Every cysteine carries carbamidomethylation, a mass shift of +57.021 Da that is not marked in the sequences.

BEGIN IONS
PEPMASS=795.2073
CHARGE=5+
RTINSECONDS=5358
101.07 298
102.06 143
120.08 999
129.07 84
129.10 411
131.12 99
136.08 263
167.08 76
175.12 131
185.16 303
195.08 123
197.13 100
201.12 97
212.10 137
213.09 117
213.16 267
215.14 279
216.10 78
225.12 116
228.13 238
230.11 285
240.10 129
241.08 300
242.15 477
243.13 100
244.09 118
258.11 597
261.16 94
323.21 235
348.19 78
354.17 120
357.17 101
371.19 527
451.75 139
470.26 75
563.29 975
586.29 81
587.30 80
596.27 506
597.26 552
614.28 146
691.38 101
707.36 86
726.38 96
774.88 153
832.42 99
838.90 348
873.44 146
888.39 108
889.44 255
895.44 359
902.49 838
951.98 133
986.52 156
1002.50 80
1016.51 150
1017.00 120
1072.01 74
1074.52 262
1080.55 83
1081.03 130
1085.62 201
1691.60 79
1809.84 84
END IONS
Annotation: y1 +R at 175.12 | y5 at 563.29 | y8 +PNK at 902.49 | y8^2 at 451.75 | y10 +GD at 1074.52 | y15^2 at 838.90 | y16^2 +L at 895.44 | y17^2 +I at 951.98 | y18^2 +E at 1016.51 | b2 +QE at 258.11 | b3 +L at 371.19 | b5 +NE at 614.28 | y19-NH3^2 at 1072.01 | b2-H2O at 240.10 | b2-NH3 at 241.08 | b3-NH3 at 354.17 | b5-H2O at 596.27 | b5-NH3 at 597.26 | a1 at 101.07 | a2 at 230.11 | internal-LV-CO at 185.16 | internal-PN at 212.10 | internal-DP at 213.09 | internal-LV at 213.16 | internal-EL-CO at 215.14 | internal-QS at 216.10 | internal-EL-H2O at 225.12 | internal-LN at 228.13 | internal-LQ at 242.15 | internal-EL at 243.13 | internal-NE at 244.09 | internal-FL at 261.16 | internal-PPK at 323.21 | internal-SFL at 348.19 | internal-ELN at 357.17 | internal-VLQE at 470.26 | imm E at 102.06 | imm F at 120.08
Rank 1: QELNEPPKQSTSFLVLQEILESEEKGDPNKPSGFR at M+1 (0.90)
Modified residues: none; Matched intensity: 76%; Backbone bonds with an ion: 11 of 34; Protein's organism: Homo sapiens; Measured neutral mass: 3971.000 Da (M+1 peak); Order taken from the database: Q1-E2, N4-E5, P6-Q17, E21-K25, G26-D27, P28-K30, P31-F34

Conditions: The sample was prepared from Homo sapiens. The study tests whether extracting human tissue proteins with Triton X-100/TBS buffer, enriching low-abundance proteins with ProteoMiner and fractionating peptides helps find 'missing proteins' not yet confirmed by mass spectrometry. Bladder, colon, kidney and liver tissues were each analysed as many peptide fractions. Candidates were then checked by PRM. Sample details: material: colon tissue; method: LC-MS/MS, Q Exactive HF. Protein digestion was performed with trypsin. Note that fragmentation was by HCD.